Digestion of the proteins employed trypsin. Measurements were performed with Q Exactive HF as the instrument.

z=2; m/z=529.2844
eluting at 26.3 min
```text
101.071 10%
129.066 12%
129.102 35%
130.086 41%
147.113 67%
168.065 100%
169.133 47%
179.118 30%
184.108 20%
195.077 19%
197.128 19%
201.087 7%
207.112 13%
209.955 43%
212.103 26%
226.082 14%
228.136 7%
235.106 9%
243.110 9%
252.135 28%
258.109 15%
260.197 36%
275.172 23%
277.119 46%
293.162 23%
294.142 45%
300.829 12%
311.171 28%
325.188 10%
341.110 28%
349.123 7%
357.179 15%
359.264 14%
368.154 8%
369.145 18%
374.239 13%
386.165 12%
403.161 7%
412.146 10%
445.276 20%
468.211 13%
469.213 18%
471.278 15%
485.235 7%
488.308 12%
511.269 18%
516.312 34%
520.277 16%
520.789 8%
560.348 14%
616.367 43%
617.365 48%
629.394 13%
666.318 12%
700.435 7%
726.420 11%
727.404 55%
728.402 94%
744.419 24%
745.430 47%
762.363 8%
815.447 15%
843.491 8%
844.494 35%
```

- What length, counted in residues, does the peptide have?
  11 amino acid residues.

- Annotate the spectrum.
  y1 +K = 147.113; y3 +GA = 275.172; y4 +V = 374.239; y5 +A = 445.276; y6 +A = 516.312; y7 +L = 629.394; y8 +A = 700.435; b2 +QN = 243.110; y1-H2O = 129.102; y1-NH3 = 130.086; b2-NH3 = 226.082; b3-NH3 = 341.110; b4-NH3 = 412.146; b7-H2O = 666.318; a1 = 101.071; precursor-H2O^2 = 520.277

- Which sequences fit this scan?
  QNDALAAVGAK
Confidence: confident

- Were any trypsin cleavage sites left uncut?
  Missed sites: 0.

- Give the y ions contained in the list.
  y1, y3, y4, y5, y6, y7 and y8.